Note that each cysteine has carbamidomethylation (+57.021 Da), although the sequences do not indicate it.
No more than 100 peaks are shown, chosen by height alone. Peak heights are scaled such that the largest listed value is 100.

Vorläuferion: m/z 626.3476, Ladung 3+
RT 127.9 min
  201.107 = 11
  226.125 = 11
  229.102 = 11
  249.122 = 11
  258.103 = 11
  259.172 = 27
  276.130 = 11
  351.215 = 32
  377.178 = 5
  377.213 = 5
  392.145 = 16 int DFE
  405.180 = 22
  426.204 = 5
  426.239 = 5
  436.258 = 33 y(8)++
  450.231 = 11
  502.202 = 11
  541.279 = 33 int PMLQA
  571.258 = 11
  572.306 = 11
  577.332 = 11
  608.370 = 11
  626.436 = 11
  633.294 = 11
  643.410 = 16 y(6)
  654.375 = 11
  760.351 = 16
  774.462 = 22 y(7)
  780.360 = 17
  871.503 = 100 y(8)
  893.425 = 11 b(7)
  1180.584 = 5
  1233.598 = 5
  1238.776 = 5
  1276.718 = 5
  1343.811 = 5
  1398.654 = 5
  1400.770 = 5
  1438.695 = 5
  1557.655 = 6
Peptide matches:
  LLDFEQFLPMLQAIAK (90%)
Chemical formula: C89H141N19O23S; Calculated mass: 1876.0168 Da; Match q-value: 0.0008; Neutral mass: 1876.021 Da; Stretches of unproven order: L1-F7, L11-K16

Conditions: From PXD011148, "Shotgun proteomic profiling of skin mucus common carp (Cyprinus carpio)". Organism: Cyprinus carpio. Experimental condition: material: skin mucus; treatment: non-exposed control; group: non-exposed control. The protease used was trypsin. Instrument = TripleTOF 5600.